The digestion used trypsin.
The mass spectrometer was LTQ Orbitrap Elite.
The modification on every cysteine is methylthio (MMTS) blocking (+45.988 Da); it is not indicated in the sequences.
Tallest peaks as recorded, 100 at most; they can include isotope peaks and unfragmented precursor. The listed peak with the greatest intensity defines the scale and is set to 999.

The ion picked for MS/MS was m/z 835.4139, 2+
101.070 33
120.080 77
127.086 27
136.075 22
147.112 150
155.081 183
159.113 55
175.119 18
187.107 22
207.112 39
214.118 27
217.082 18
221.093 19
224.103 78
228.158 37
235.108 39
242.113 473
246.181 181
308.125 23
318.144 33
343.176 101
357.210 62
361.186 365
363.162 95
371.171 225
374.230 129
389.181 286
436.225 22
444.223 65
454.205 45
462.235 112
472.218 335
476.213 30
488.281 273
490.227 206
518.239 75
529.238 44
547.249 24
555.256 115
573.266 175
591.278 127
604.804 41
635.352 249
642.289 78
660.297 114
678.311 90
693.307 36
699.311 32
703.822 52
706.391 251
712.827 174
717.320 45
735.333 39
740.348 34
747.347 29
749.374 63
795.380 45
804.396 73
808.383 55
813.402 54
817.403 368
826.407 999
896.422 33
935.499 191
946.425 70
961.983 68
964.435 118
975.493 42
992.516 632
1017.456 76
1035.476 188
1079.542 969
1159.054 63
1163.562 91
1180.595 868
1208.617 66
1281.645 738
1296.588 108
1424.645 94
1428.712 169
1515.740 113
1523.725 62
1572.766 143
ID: PGSFTTSGTQAFNQVK (prob. 0.99)
Modified residues: none | Chemical formula: C73H112N20O25 | Intensity explained: 81% | Backbone bonds with an ion: 14 of 15 | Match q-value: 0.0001 | Measured neutral mass: 1668.813 Da | Order not shown by the fragments: T9-Q10
Labelled peaks: parent-H2O(2+) (826.407), y10 (1079.542), y11 (1180.595), y12 (1281.645), y9 (992.516), b3 (242.113), a4 (361.186), b5-H2O (472.218), b4 (389.181), y4 (488.281), y6 (706.391), y5 (635.352), b4-H2O (371.171), b5 (490.227), y8 (935.499), b11 (1035.476), b2 (155.081), y2 (246.181), b6-H2O (573.266), y13 (1428.712), y1 (147.112), y15 (1572.766), b6 (591.278), b10 (964.435), b7-H2O (660.297), y14 (1515.740), a5 (462.235), b13 (1296.588), b14 (1424.645), y11-NH3 (1163.562), b7 (678.311), b3-H2O (224.103), immonium F (120.080), b11-H2O (1017.456), b10-H2O (946.425), y14-H2O(2+) (749.374), y3-NH3 (357.210), b15 (1523.725), b8-H2O (717.320), y9-NH3 (975.493), internal-SF (235.108), b8 (735.333), internal-SF-CO (207.112), immonium Q (101.070), a2 (127.086), a3 (214.118)